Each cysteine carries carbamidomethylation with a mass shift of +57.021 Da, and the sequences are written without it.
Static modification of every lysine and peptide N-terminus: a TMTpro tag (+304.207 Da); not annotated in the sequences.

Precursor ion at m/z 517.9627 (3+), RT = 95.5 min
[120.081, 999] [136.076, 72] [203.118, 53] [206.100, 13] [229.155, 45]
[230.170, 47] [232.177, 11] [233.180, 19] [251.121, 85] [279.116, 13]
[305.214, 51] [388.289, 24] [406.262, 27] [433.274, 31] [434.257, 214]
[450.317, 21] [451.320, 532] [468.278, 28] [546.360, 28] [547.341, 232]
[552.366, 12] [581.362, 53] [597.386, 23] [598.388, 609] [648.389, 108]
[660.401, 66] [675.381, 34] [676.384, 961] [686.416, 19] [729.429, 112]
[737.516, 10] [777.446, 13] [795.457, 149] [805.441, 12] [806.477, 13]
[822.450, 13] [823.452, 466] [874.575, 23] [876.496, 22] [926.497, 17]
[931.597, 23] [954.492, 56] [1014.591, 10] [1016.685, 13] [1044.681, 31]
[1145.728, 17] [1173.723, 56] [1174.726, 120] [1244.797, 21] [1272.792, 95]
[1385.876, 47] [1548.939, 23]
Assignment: ELEFMFK (99%)
Precursor mass error: -0.1 ppm | Bond coverage: 6 of 6 | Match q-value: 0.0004
What each peak is:
| m/z | ion |
|---|---|
| 120.081 | F immonium |
| 251.121 | internal FM-28 |
| 279.116 | internal FM |
| 305.214 | intact tag |
| 406.262 | a1 |
| 434.257 | b1 |
| 451.320 | y1 |
| 547.341 | b2 |
| 581.362 | y2-17 |
| 598.388 | y2 |
| 648.389 | a3 |
| 676.384 | b3 |
| 729.429 | y3 |
| 795.457 | a4 |
| 805.441 | b4-18 |
| 823.452 | b4 |
| 876.496 | y4 |
| 926.497 | a5 |
| 954.492 | b5 |

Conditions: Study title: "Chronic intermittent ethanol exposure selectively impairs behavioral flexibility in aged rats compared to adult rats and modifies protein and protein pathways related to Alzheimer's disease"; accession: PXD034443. The origin of the sample is Rattus norvegicus. Sample details: material: hippocampus; time: young adult (8 weeks old at start); tmt mix: ethanol gavage and water gavage rats; fraction: 7. enzyme=trypsin. Recorded on Q Exactive HF.